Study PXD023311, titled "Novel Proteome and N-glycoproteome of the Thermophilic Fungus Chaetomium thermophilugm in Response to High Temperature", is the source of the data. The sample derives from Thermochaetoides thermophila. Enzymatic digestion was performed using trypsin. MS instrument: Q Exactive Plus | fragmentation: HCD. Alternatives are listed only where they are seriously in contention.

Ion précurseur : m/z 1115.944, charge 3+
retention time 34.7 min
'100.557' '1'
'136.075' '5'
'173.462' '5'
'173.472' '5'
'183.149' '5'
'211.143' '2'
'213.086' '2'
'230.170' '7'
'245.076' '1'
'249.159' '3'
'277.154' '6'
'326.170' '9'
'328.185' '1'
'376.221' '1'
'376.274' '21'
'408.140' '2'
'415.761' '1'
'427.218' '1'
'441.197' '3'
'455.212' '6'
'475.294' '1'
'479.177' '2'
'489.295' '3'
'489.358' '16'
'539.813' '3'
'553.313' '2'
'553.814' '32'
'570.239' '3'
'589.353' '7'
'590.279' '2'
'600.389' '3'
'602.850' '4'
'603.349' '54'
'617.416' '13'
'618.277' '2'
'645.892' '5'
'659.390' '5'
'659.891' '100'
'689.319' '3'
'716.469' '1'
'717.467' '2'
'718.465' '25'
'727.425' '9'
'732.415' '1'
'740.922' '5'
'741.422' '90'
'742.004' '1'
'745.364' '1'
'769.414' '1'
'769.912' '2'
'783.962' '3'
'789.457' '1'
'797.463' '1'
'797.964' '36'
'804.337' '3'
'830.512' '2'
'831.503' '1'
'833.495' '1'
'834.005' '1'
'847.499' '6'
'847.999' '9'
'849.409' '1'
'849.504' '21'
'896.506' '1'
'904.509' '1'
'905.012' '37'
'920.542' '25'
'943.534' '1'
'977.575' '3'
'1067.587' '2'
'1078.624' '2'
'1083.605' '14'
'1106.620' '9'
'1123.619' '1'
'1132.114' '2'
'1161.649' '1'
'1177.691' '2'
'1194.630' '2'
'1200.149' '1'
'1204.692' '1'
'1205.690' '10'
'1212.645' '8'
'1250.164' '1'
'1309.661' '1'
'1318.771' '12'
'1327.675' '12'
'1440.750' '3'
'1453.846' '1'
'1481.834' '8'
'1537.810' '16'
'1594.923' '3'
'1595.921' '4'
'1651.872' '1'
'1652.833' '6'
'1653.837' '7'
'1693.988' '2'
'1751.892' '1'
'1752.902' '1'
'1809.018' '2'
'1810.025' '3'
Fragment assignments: y1 +K[TMT6plex] 376.27, y2 +L 489.36, y3 +Q 617.42, y4 +T 718.47, y5 +M 849.50, y6 +A 920.54, y7 +Y 1083.61, y8 +E 1212.65, y9 +D 1327.68, y10 +I 1440.75, y11 +P 1537.81, y11 2+ 769.41, y12 +D 1652.83, y13 +V 1751.89, b2 +[TMT6plex]-EK[TMT6plex] 716.47, b3 +N 830.51, b3 2+ 415.76, b4 +F 977.58, b4 2+ 489.30, b5 +E 1106.62, b5 2+ 553.81, b6 +V 1205.69, b6 2+ 603.35, b7 +L 1318.77, b7 2+ 659.89, b8 +Y 1481.83, b8 2+ 741.42, b9 +L 1594.92, b9 2+ 797.96, b10 +V 1693.99, b10 2+ 847.50, b11 +D 1809.02, b11 2+ 905.01, b14 2+ +PID 1067.59, b15 2+ +E 1132.11, y3-NH3 600.39, y8-H2O 1194.63, y9-H2O 1309.66, b8-H2O 2+ 732.42, b9-NH3 2+ 789.46, b11-NH3 2+ 896.51, a5 1078.62, a6 1177.69, a8 1453.85, internal-PI-CO 183.15, internal-PI 211.14, internal-DP 213.09, internal-DE 245.08, internal-LY-CO 249.16, internal-LY 277.15, internal-DPI 326.17, internal-LVD 328.19, internal-VLY 376.22, internal-DEY 408.14, internal-DPID 441.20, internal-PIDE 455.21, internal-DEYA 479.18, internal-PIDEY 618.28, immonium Y 136.08, intact tag 230.17, y11 2+ 13C 769.91, b10 2+ 13C 848.00, b9 13C 1595.92, y12 13C 1653.84, y13 13C 1752.90, b11 13C 1810.03
Best candidate: [TMT6plex]-EK[TMT6plex]NFEVLYLVDPIDEYAMTQLK[TMT6plex]
How sure: near certain, 98%
Chemical formula: C146[13C]12H248N29[15N]3O44S
Monoisotopic mass: 3344.8187 Da
Precursor neutral mass: 3344.810 Da
Stretches of unproven order: E1-K2